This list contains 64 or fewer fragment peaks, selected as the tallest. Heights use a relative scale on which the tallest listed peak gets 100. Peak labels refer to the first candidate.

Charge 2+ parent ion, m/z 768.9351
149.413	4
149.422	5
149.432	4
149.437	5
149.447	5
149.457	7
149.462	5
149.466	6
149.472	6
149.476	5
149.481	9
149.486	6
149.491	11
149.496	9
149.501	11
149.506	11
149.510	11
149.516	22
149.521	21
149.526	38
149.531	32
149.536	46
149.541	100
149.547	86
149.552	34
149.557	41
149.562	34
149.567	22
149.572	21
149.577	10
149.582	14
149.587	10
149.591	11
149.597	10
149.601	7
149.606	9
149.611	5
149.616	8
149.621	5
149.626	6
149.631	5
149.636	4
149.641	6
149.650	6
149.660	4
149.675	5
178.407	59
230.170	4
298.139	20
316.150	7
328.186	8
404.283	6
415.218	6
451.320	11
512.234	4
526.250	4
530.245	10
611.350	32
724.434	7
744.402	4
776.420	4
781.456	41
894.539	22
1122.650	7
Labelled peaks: 451.320 (y1), 611.350 (y2), 724.434 (y3), 781.456 (y4), 894.539 (y5), 1122.650 (y7), 316.150 (b3), 415.218 (b4), 530.245 (b5), 298.139 (b3-18), 512.234 (b5-18)
Top candidate: DSLVDIIGIC[Carbamidomethyl]K[TMTpro]
Estimated probability: 99%
Runners-up: nothing close
Formula: C61[13C]7H118N14[15N]2O21S
Precursor mass error: +0.2 ppm
Explained intensity: 17%
Backbone bonds with an ion: 8 of 10
Taxon: Homo sapiens
Observed mass: 1535.856 Da

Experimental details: The analysed material came from Homo sapiens. Sample details: strain: HCT116; material: cell lysate; extract: soluble fraction after 48-58 °C heat gradient; multiplexed treatments: water control, O-acetyl-ADP-ribose, ADP-ribose, nicotinamide, NAD, AMP (1 mM each). Digestion of the proteins employed trypsin. Instrument and fragmentation method: Orbitrap Fusion Lumos, HCD.